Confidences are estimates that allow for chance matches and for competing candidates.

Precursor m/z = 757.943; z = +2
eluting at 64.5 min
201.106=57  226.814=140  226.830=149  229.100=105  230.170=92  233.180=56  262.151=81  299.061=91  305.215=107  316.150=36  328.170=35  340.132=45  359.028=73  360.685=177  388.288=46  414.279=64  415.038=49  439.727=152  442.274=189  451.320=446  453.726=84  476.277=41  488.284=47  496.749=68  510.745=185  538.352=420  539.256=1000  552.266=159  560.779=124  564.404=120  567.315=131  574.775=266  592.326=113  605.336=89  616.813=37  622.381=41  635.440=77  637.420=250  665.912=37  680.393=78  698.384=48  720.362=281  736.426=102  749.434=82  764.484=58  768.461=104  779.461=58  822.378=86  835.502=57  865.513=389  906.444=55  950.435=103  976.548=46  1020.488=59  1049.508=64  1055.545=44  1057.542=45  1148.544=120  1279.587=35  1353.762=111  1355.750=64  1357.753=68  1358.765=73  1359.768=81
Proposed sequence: [+304.2071]-FDIVNNGK[+304.2071]
Probability: 0.90
Mods: a TMTpro tag on the N-terminus and a TMTpro tag on K8
Chemical formula: C56[13C]14H113N13[15N]4O19
Calculated monoisotopic mass: 1513.8750 Da
Intensity explained: 14%
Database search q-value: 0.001
Species: Bdellovibrio bacteriovorus
Precursor neutral mass: 1513.871 Da
Residues whose order the peaks leave open: F1-D2, N6-G7
Peaks accounted for:
- 451.320: y1
- 622.381: y3
- 736.426: y4
- 835.502: y5
- 567.315: b2
- 680.393: b3
- 779.461: b4
- 749.434: precursor-NH3++
- 305.215: intact tag
Looks chimeric with: [+304.2071]-HYDWNGAMQPMVSK[+304.2071], 3+, precursor 758.05. Ions: y2 538.352, b2 605.336, y3 637.420, b3 720.362, y4 768.461, y5 865.513, b4 906.444, b5 1020.488, b7 1148.544, b8 1279.587

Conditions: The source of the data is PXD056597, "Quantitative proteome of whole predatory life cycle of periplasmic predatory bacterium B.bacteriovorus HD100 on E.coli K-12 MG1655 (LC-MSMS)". This sample is of Bdellovibrio bacteriovorus HD100 origin. Sample conditions: strain: HD100 and K-12 MG1655; material: cell pellet; genotype: wild type; medium: Ca/HEPES buffer. Digestion: trypsin. The instrument in this experiment was Orbitrap Fusion Lumos.